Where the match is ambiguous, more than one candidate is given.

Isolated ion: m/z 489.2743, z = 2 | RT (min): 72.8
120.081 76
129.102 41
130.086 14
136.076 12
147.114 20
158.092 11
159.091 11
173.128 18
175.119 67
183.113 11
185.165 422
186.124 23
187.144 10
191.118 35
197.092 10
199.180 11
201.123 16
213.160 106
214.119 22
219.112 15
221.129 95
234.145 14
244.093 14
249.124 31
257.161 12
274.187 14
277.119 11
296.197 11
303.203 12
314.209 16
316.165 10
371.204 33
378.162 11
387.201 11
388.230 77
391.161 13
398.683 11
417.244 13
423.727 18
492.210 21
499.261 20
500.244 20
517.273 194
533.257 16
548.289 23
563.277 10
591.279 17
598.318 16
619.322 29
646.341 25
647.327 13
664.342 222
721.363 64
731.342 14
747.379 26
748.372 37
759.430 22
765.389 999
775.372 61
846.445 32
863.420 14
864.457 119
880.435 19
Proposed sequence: LVTFENVR (confidence 99%)
Error: -0.1 ppm
Share of listed intensity explained: 80%
From protein: Protein transport protein Sec31A (SEC31A, O94979)
Interpreted peaks: y1 175.119; y2 274.187; y3 388.230; y4 517.273; y5 664.342; y6 765.389; y7 864.457; b2 213.160; b3 314.209; y1-NH3 158.092; y2-NH3 257.161; y3-NH3 371.204; y4-H2O 499.261; y4-NH3 500.244; y6-H2O 747.379; y7-H2O 846.445; y7-H2O(2+) 423.727; b3-H2O 296.197; a2 185.165; int VT-CO 173.128; int VT-H2O 183.113; int VT 201.123; int TF-CO 221.129; int EN 244.093; int TF 249.124; int FE 277.119; int FEN 391.161; int TFEN 492.210; immonium F 120.081
Likely also present: VNFAMNVGK, charge 2, m/z 490.26; its peaks: y1 147.114; b2 214.119; y3 303.203; y4 417.244; y5 548.289; y6 619.322; y8 880.435

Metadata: The sample analysed here came from Homo sapiens. The sample: strain: HEK293T; material: cells; genotype: 3x-FLAG empty vector; treatment: anti-FLAG pull-down; extract: anti-FLAG immunoprecipitation. Proteins were proteolysed with trypsin. For these measurements the instrument was Orbitrap Fusion and fragmentation was done by HCD.